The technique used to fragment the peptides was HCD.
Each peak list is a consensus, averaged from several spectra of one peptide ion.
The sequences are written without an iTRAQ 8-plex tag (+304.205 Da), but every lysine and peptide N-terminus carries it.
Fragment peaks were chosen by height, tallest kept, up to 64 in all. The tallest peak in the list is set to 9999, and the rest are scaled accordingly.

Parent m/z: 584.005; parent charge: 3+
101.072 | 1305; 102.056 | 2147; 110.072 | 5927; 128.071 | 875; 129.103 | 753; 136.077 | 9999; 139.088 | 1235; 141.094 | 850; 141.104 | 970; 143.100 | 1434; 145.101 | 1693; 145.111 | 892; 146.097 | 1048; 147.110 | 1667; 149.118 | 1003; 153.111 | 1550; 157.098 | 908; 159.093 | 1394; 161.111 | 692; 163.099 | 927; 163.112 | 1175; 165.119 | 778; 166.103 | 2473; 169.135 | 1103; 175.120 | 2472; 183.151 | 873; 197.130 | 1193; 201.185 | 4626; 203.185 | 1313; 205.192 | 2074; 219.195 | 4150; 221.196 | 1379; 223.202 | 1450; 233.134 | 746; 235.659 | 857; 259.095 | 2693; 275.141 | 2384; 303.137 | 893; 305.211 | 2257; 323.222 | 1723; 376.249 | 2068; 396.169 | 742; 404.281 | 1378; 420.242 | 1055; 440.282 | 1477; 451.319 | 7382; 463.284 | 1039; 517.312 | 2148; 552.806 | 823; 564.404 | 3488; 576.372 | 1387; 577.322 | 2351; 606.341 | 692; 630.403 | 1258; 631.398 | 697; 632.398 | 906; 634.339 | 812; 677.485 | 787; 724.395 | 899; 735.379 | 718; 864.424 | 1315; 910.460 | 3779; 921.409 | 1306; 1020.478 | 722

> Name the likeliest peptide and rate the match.
ASNFADYLLK (0.99)

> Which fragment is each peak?
136.077: Imm-Y; 305.211: intact tag; 376.249: b1; 451.319: y1; 463.284: b2; 564.404: y2; 577.322: b3; 677.485: y3; 724.395: b4; 910.460: b6

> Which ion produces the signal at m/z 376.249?
The ion b1 gives the peak at m/z 376.249; it corresponds to the first residue (A), charge 1+.

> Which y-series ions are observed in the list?
y1, y2 and y3.

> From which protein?
Membrane-bound lytic murein transglycosylase C (mltC, P0C066), residues 151 to 160.